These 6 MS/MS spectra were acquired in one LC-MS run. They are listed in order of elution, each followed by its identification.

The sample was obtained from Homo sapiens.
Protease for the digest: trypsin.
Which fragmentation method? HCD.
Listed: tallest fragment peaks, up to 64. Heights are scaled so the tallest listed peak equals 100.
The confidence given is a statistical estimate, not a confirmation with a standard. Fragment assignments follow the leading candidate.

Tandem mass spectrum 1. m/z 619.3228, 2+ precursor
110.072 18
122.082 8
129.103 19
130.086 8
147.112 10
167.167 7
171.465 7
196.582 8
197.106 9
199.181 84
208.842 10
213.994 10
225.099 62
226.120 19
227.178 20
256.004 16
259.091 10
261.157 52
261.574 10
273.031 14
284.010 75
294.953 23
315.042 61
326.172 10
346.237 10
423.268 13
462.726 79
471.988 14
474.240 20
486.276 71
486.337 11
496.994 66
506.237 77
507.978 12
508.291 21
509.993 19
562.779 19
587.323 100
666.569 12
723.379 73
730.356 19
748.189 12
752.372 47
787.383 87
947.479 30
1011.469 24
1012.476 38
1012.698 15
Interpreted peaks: 110.072 -> imm(H) | 129.103 -> y1-H2O | 130.086 -> y1-NH3 | 147.112 -> y1 | 197.106 -> internal-SH-CO | 199.181 -> a2 | 225.099 -> internal-SH | 226.120 -> internal-PQ | 227.178 -> b2 | 261.157 -> y2 | 462.726 -> y8++ | 474.240 -> y9-CH4SO++ | 486.276 -> y4 | 506.237 -> y9++ | 508.291 -> b5 | 562.779 -> y10++ | 587.323 -> b6-H2O | 723.379 -> y7-CH4SO | 730.356 -> y6 | 752.372 -> b7 | 787.383 -> y7 | 1011.469 -> y9
ID: LISHGPM(ox)PQNK
Chance of being right: 0.99
Protein's organism: Homo sapiens

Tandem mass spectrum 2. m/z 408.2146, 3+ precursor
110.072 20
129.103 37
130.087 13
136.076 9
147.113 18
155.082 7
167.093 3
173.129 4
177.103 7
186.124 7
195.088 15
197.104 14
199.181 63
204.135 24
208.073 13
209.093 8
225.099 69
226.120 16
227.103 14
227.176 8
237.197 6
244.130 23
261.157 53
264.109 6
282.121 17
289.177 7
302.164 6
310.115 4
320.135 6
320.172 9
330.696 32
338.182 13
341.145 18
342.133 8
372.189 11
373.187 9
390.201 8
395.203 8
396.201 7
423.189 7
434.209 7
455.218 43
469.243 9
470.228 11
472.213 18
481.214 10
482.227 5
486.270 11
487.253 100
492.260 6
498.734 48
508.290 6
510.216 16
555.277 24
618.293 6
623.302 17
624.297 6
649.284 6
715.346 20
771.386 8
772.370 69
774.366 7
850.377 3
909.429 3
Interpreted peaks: 110.072 -> imm(H) | 129.103 -> y1-H2O | 130.087 -> y1-NH3 | 147.113 -> y1 | 155.082 -> internal-GP | 167.093 -> internal-HG-CO | 195.088 -> internal-HG | 197.104 -> internal-SH-CO | 199.181 -> a2 | 225.099 -> internal-SH | 227.103 -> internal-PQ(deam) | 227.176 -> b2 | 244.130 -> y4++ | 261.157 -> y2 | 264.109 -> internal-SHG-H2O | 282.121 -> internal-SHG | 320.172 -> internal-ISH-H2O | 338.182 -> internal-ISH | 341.145 -> internal-PQ(deam)N | 372.189 -> y3-H2O | 390.201 -> y3 | 395.203 -> internal-ISHG | 455.218 -> y8++ | 469.243 -> y4-H2O | 470.228 -> y4-NH3 | 487.253 -> y4 | 498.734 -> y9++ | 508.290 -> b5 | 555.277 -> y10++ | 618.293 -> y5 | 715.346 -> y6 | 772.370 -> y7 | 909.429 -> y8
ID: LISHGPMPQ(deam)NK
Chance of being right: 0.90
Other candidates: LISHGPMPQN(deam)K (0.05)
Positional isomers that this scan does not fully resolve.
Protein's organism: Homo sapiens

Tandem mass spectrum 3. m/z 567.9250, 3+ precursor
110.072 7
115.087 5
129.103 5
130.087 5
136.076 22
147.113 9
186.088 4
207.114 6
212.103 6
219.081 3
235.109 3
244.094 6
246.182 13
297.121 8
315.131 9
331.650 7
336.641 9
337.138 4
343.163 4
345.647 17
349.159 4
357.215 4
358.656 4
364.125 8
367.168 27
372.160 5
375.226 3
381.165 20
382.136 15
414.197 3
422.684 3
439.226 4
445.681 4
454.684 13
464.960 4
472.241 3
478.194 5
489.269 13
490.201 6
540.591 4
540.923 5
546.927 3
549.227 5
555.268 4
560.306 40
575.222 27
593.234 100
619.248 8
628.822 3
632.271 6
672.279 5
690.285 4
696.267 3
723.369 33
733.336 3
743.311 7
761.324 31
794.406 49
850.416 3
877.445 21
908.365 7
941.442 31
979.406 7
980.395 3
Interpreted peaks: 110.072 -> imm(H) | 129.103 -> y1-H2O | 130.087 -> y1-NH3 | 136.076 -> imm(Y) | 147.113 -> y1 | 186.088 -> internal-AN | 207.114 -> internal-AY-CO | 212.103 -> internal-PN | 219.081 -> internal-AM(ox) | 235.109 -> internal-AY | 244.094 -> internal-NE | 246.182 -> y2 | 297.121 -> b5++ | 315.131 -> internal-ANE | 336.641 -> b6-H2O++ | 343.163 -> internal-NEV | 345.647 -> b6++ | 357.215 -> y3-H2O | 364.125 -> b3-H2O | 372.160 -> b7-H2O++ | 375.226 -> y3 | 381.165 -> b7++ | 382.136 -> b3 | 414.197 -> internal-ANEV | 445.681 -> b8-H2O++ | 454.684 -> b8++ | 472.241 -> y4-NH3 | 478.194 -> internal-YANE | 489.269 -> y4 | 490.201 -> b9++ | 555.268 -> y10++ | 560.306 -> y5 | 575.222 -> b5-H2O | 593.234 -> b5 | 672.279 -> b6-H2O | 690.285 -> b6 | 723.369 -> y6 | 743.311 -> b7-H2O | 761.324 -> b7 | 794.406 -> y7 | 877.445 -> y8-CH4SO | 908.365 -> b8 | 941.442 -> y8 | 979.406 -> b9
ID: EDHPNPAM(ox)AYANEVK
Chance of being right: 0.99
Protein's organism: Homo sapiens

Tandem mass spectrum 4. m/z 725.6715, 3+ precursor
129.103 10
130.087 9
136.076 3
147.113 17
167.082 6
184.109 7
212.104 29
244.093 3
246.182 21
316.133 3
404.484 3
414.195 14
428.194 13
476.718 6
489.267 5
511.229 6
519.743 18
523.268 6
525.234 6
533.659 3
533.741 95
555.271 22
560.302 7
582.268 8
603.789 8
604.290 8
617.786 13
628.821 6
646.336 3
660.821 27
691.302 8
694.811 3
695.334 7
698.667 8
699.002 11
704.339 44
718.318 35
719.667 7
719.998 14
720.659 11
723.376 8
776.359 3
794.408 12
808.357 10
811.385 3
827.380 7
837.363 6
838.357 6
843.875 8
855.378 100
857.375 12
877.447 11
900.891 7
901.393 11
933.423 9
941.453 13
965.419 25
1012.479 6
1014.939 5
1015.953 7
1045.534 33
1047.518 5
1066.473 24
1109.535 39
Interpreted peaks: 129.103 -> y1-H2O | 130.087 -> y1-NH3 | 136.076 -> imm(Y) | 147.113 -> y1 | 184.109 -> internal-PN-CO | 212.104 -> internal-PN | 244.093 -> internal-NE | 246.182 -> y2 | 316.133 -> internal-PAM(ox) | 428.194 -> b7++ | 476.718 -> b8++ | 489.267 -> y4 | 523.268 -> y10-CH4SO++ | 525.234 -> b9-NH3++ | 533.741 -> b9++ | 555.271 -> y10++ | 560.302 -> y5 | 582.268 -> b10++ | 617.786 -> b11++ | 628.821 -> y12-CH4SO++ | 660.821 -> y12++ | 691.302 -> b12++ | 704.339 -> precursor-CH4SO+++ | 718.318 -> b6 | 719.667 -> precursor-H2O+++ | 719.998 -> precursor-NH3+++ | 723.376 -> y6 | 794.408 -> y7 | 808.357 -> b14++ | 827.380 -> a7 | 837.363 -> b7-H2O | 838.357 -> b7-NH3 | 843.875 -> b15++ | 855.378 -> b7 | 877.447 -> y8-CH4SO | 900.891 -> b16++ | 901.393 -> b16++ isotope | 941.453 -> y8 | 965.419 -> b17++ | 1012.479 -> y9 | 1014.939 -> b18++ | 1045.534 -> y10-CH4SO | 1066.473 -> b9 | 1109.535 -> y10
ID: GPYREDHPNPAM(ox)AYANEVK
Chance of being right: 0.99
Protein's organism: Homo sapiens

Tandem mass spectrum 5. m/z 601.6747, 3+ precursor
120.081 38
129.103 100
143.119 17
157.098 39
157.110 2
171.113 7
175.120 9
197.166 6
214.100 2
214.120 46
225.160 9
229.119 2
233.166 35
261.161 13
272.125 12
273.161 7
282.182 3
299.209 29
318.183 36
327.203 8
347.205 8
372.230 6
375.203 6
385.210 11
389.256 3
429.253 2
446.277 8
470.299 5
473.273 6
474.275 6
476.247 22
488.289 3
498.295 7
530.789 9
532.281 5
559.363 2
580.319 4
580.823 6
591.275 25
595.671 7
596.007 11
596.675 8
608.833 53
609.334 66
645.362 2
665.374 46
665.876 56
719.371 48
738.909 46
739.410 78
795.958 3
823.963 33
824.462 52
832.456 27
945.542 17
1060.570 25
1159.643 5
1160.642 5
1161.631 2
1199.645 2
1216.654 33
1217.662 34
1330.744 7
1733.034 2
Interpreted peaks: 120.081 -> imm(F) | 129.103 -> a2 | 143.119 -> internal-GL-CO | 157.098 -> b2 | 157.110 -> y1-H2O | 171.113 -> internal-GL | 175.120 -> y1 | 214.120 -> b3 | 229.119 -> internal-DL | 233.166 -> internal-LF-CO | 261.161 -> internal-LF | 272.125 -> internal-GVD | 299.209 -> a4 | 318.183 -> internal-GLF | 327.203 -> b4 | 347.205 -> y3 | 385.210 -> internal-IGVD | 446.277 -> a5 | 470.299 -> internal-DLIK | 473.273 -> y8++ | 474.275 -> b5 | 476.247 -> y4 | 530.789 -> y9++ | 580.319 -> y10++ | 580.823 -> y10++ isotope | 591.275 -> y5 | 595.671 -> precursor-H2O+++ | 596.007 -> precursor-H2O+++ isotope | 608.833 -> y11++ | 609.334 -> y11++ isotope | 665.374 -> y12++ | 665.876 -> y12++ isotope | 719.371 -> y6 | 738.909 -> y13++ | 739.410 -> y13++ isotope | 823.963 -> y15++ | 824.462 -> y15++ isotope | 832.456 -> y7 | 945.542 -> y8 | 1060.570 -> y9 | 1159.643 -> y10 | 1160.642 -> y10 isotope | 1216.654 -> y11 | 1217.662 -> y11 isotope
ID: GVGLFIGVDLIKDEATR
Chance of being right: 0.99
Protein's organism: Homo sapiens

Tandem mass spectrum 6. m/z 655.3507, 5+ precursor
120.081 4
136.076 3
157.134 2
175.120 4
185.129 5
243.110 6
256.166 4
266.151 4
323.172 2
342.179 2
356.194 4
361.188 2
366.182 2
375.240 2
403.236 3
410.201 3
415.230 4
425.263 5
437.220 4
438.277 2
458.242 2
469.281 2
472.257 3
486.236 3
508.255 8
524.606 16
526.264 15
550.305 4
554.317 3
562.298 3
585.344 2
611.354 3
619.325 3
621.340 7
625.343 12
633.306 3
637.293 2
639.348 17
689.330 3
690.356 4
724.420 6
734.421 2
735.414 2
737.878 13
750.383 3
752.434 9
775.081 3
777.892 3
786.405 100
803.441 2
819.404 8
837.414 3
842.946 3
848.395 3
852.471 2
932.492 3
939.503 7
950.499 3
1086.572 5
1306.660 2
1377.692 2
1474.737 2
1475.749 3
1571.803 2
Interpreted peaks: 120.081 -> imm(F) | 136.076 -> imm(Y) | 157.134 -> a2 | 175.120 -> y1 | 185.129 -> b2 | 243.110 -> internal-GGQ | 256.166 -> b3 | 266.151 -> internal-PPA | 323.172 -> internal-PPAG | 342.179 -> internal-VGGQ | 356.194 -> internal-GGQI | 366.182 -> internal-AFF | 375.240 -> a4 | 403.236 -> b4 | 425.263 -> y3 | 437.220 -> internal-AAFF | 486.236 -> internal-PPAGY | 524.606 -> y14+++ | 526.264 -> internal-PSVGGQ | 550.305 -> b5 | 562.298 -> y15+++ | 621.340 -> b6 | 625.343 -> y5 | 633.306 -> internal-PPAGYF | 737.878 -> y13++ | 750.383 -> b7 | 775.081 -> y22+++ | 777.892 -> y14-NH3++ | 786.405 -> y14++ | 819.404 -> b8-H2O | 837.414 -> b8 | 842.946 -> y15++ | 852.471 -> y7 | 932.492 -> b9-H2O | 939.503 -> y8 | 950.499 -> b9 | 1086.572 -> y9 | 1306.660 -> y11 | 1377.692 -> y12 | 1474.737 -> y13 | 1475.749 -> b15 | 1571.803 -> y14
ID: IAAFFAESLPSVGGQIIPPAGYFSQVAEHIR
Chance of being right: 0.99
Protein's organism: Homo sapiens